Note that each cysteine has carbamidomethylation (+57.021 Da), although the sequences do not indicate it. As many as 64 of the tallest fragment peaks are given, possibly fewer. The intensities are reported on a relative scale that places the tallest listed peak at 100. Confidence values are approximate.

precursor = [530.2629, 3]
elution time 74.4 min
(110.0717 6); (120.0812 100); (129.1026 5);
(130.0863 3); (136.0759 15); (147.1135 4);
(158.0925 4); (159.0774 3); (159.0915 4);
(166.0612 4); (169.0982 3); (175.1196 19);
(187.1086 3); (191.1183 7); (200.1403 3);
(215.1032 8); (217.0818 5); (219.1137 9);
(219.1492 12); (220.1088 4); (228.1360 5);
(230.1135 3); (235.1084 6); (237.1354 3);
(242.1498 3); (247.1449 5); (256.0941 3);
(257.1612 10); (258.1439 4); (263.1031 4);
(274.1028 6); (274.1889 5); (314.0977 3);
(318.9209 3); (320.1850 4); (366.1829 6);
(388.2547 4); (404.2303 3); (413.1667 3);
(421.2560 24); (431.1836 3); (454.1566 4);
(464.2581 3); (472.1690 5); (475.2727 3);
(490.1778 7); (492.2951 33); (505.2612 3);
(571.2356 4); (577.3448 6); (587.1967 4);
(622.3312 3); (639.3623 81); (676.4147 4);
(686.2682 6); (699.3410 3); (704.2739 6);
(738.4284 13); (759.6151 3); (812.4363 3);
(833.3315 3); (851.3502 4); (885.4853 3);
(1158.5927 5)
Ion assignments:
y1 +R 175.1196
y2 +V 274.1889
y3 +F 421.2560
y4 +A 492.2951
y5 +F 639.3623
y5++ 320.1850
y6 +V 738.4284
y10 1158.5927
b2 +VD 215.1032
b4 +SE 431.1836
b7 +GTD 704.2739
b8 +F 851.3502
y1-NH3 158.0925
y2-NH3 257.1612
y3-NH3 404.2303
y4-NH3 475.2727
y5-NH3 622.3312
b4-H2O 413.1667
b6-H2O 571.2356
b7-H2O 686.2682
b8-H2O 833.3315
a2 187.1086
internal GT 159.0774
internal FA-CO 191.1183
internal SE 217.0818
internal FA 219.1137
internal FV-CO 219.1492
internal DF-CO 235.1084
internal FV 247.1449
internal SEG-H2O 256.0941
internal DF 263.1031
internal SEG 274.1028
internal FAF 366.1829
imm. F 120.0812
Peptide matches: {"VDSEGTDFVFAFVR": "99%"}
Chemical formula: C73H105N17O23; Calculated monoisotopic mass: 1587.7569 Da; Error: +6.3 ppm; Backbone bonds with an ion: 9 of 13; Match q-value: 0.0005; Precursor neutral mass: 1587.767 Da; Peptide ends: one end was not made by the enzyme

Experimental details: The runs appear to be proteomic (1 µg total) injections of what may be sand samples, possibly extracted with acetic acid. They fall into two groups (e1 and e2) with three runs each. Protease for the digest: trypsin. Fragmentation | HCD.